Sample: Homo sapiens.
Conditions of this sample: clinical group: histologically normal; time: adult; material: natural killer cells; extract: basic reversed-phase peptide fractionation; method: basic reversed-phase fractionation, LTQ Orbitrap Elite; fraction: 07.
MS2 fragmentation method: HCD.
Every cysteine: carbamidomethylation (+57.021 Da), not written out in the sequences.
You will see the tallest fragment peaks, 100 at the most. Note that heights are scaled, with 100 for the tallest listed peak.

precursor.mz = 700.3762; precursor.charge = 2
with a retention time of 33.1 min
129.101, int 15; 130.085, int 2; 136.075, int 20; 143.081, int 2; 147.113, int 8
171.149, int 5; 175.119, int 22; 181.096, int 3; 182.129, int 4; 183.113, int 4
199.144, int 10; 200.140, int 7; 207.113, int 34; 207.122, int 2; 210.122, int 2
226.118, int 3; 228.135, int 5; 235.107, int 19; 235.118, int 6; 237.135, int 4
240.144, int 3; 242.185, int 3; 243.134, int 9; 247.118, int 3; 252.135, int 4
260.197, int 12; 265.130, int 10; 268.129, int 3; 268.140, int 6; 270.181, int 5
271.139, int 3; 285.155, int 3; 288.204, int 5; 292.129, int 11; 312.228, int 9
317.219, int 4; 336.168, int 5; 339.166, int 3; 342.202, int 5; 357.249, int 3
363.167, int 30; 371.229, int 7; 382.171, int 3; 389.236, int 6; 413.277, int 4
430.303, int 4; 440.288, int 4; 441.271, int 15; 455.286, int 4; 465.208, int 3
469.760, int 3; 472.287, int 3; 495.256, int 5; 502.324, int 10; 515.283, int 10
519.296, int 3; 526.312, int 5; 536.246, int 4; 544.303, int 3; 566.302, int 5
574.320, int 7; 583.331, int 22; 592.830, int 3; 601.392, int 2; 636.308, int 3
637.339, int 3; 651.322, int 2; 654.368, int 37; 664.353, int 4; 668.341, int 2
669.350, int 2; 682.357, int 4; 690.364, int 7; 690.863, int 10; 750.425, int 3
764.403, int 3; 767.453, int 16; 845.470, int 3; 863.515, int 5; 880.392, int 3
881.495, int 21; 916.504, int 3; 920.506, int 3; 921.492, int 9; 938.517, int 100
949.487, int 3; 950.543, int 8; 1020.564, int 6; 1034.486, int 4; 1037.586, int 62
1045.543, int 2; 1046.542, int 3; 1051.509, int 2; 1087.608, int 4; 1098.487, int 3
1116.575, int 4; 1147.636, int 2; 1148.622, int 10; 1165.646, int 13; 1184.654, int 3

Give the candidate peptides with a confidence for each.
AYQVGNLAGHTLR
How sure: secure
Other possibilities: none

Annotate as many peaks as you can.
y9 (938.517) | y10 (1037.586) | y6 (654.368) | a2 (207.113) | b3 (363.167) | y1 (175.119) | y5 (583.331) | y8 (881.495) | imm Y (136.075) | b2 (235.107) | y7 (767.453) | y11 (1165.646) | int(YQ) (292.129) | y11-NH3 (1148.622) | y9-NH3 (921.492) | y11-H2O^2 (574.320) | int(QV-CO) (200.140) | y10-NH3 (1020.564) | y5-NH3 (566.302) | y2 (288.204) | y4 (526.312) | int(QV) (228.135) | y6-NH3 (637.339) | int(VGN) (271.139) | y9^2 (469.760) | int(QVG) (285.155) | y9-H2O (920.506) | y10^2 (519.296) | y7-NH3 (750.425) | y11-H2O (1147.636)

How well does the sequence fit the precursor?
Calculated m/z 700.3757 implies an error of +0.8 ppm.

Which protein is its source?
ABI gene family member 3 (ABI3, Q9P2A4), residues 62 to 74.